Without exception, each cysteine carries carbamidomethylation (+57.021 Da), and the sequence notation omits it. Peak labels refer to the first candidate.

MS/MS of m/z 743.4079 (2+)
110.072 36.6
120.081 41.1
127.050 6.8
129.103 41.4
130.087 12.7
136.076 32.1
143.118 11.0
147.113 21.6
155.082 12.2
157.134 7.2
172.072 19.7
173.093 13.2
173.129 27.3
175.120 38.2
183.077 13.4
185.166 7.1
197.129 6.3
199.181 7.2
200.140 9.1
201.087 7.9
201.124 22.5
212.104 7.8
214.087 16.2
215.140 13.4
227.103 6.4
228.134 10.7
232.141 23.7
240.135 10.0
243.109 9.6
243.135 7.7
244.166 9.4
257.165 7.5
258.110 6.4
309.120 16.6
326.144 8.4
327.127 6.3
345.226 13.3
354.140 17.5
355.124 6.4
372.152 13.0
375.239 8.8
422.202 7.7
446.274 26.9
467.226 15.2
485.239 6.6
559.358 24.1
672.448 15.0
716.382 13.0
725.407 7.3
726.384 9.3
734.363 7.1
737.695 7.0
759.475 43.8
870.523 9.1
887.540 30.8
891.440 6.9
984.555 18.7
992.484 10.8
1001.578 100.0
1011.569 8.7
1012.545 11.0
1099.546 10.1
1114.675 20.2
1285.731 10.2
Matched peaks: 175.120 (y1 +R), 232.141 (y2 +G), 345.226 (y3 +L), 446.274 (y4 +T), 559.358 (y5 +L), 672.448 (y6 +L), 759.475 (y7 +S), 887.540 (y8 +Q), 1001.578 (y9 +N), 1285.731 (y12 +GNI), 201.087 (b2 +EA), 258.110 (b3 +G), 372.152 (b4 +N), 485.239 (b5 +I), 984.555 (y9-17), 183.077 (b2-18), 354.140 (b4-18), 355.124 (b4-17), 467.226 (b5-18), 173.093 (a2), 172.072 (internal-GN), 173.129 (internal-SL-28), 197.129 (internal-LT-18), 200.140 (internal-NI-28), 201.124 (internal-SL), 215.140 (internal-LT), 228.134 (internal-NI), 243.109 (internal-NQ)
Shortlist:
#1 EAGNINQSLLTLGR (prob. 99%)
Mods: none
Chemical formula: C62H108N20O22
Calculated monoisotopic mass: 1484.7947 Da
Precursor error: +4.4 ppm
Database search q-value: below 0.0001

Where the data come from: Material from Homo sapiens was analysed. The peptides result from digestion with trypsin. Acquired on Q Exactive HF.